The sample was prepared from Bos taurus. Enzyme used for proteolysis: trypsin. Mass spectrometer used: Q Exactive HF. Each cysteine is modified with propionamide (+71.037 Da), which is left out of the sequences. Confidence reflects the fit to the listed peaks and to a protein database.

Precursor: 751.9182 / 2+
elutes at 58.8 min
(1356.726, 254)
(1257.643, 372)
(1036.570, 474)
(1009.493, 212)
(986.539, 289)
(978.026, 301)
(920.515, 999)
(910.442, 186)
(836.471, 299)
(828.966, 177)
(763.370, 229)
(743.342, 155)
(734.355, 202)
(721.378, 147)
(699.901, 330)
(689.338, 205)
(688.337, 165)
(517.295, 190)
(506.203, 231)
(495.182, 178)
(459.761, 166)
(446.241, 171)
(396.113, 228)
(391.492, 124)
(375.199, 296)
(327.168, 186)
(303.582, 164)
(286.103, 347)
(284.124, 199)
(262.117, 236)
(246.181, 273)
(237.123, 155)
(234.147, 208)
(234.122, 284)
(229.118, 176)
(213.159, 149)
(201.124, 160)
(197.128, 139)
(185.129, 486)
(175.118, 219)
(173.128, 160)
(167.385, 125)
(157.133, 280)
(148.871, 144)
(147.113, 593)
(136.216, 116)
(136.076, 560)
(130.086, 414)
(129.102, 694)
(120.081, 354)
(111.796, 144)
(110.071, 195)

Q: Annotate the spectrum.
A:
129.102: y1-H2O
147.113: y1
130.086: y1-NH3
1257.643: b12
120.081: imm(F)
375.199: b3
986.539: b9
234.122: a2
246.181: y2
1356.726: b13
262.117: b2
689.338: y7
517.295: y5
446.241: b4

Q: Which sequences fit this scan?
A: NFLAVLRGDAEAVK 99%

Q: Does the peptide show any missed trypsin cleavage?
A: 1, C-terminal to R7.

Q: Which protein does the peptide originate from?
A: Legumain (LGMN, Q95M12), residues 112 to 125.